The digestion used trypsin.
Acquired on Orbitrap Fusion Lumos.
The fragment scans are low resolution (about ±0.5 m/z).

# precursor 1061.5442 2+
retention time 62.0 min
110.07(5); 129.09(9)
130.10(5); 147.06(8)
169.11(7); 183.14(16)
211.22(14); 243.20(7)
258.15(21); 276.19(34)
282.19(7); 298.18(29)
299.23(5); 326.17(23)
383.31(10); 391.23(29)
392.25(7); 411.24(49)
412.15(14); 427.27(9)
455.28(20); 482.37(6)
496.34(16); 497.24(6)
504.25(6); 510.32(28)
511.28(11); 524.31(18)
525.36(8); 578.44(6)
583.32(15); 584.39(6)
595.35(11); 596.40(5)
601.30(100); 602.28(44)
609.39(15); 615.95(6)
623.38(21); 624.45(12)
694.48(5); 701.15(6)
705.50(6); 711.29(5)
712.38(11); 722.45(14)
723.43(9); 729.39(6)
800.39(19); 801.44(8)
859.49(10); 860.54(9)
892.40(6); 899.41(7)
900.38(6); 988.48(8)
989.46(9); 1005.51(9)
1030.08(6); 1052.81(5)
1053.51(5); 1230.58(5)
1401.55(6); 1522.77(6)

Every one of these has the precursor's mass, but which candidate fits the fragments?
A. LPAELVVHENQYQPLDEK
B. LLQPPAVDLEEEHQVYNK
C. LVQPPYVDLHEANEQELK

A, i.e. LPAELVVHENQYQPLDEK.

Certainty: high
Peak identities: y1 at 147.06, y2 at 276.19, y3 at 391.23, y4 at 504.25, y5 at 601.30, y6 at 729.39, y7 at 892.40, y13^2+ at 800.39, b2 at 211.22, b3 at 282.19, b4 at 411.24, b5 at 524.31, b6 at 623.38, b7 at 722.45, b8 at 859.49, b9 at 988.48, b11 at 1230.58, b11^2+ at 615.95, y1-H2O at 129.09, y2-H2O at 258.15, y5-H2O at 583.32, y6-H2O at 711.29, y6-NH3 at 712.38, b7-NH3 at 705.50, a2 at 183.14, a4 at 383.31, a5 at 496.34, a6 at 595.35, a7 at 694.48, H immonium at 110.07, y3 M+1 at 392.25, b4 M+1 at 412.15, b5 M+1 at 525.36, y5 M+1 at 602.28